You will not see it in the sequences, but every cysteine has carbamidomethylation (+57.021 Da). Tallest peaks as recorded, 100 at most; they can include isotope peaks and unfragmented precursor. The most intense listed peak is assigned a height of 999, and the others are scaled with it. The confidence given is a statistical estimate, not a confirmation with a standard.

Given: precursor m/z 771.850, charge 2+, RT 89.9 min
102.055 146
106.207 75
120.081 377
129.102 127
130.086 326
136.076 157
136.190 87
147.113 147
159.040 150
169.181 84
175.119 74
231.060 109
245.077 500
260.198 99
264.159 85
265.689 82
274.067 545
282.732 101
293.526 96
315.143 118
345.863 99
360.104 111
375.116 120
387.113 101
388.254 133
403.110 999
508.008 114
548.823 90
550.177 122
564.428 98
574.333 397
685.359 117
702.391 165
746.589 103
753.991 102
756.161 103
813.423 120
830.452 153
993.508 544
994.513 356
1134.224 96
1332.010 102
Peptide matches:
  [Carbamyl]-DDEFYQQWQLK, 99%
Elemental formula: C70H95N17O23
Matched intensity: 76%
Organism: Homo sapiens
Precursor neutral mass: 1541.685 Da
Order not fixed by the main ion series: none
Matched peaks: 147.11 = y(1), 260.20 = y(2), 388.25 = y(3), 574.33 = y(4), 702.39 = y(5), 830.45 = y(6), 993.51 = y(7), 159.04 = b(1), 274.07 = b(2), 403.11 = b(3), 550.18 = b(4), 129.10 = y(1)-H2O, 130.09 = y(1)-NH3, 685.36 = y(5)-NH3, 813.42 = y(6)-NH3, 375.12 = a(3), 245.08 = int. DE, 315.14 = int. QW, 102.06 = Imm-E, 120.08 = Imm-F, 136.08 = Imm-Y, 994.51 = y(7) 13C

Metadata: The biological material was derived from Homo sapiens. Tissue lysis, tryptic digestion, phosphopeptide enrichment, LC-MS/MS on a Q Exactive. The sample: method: Q Exactive. Digestion enzyme: trypsin. Ions fragmented via HCD.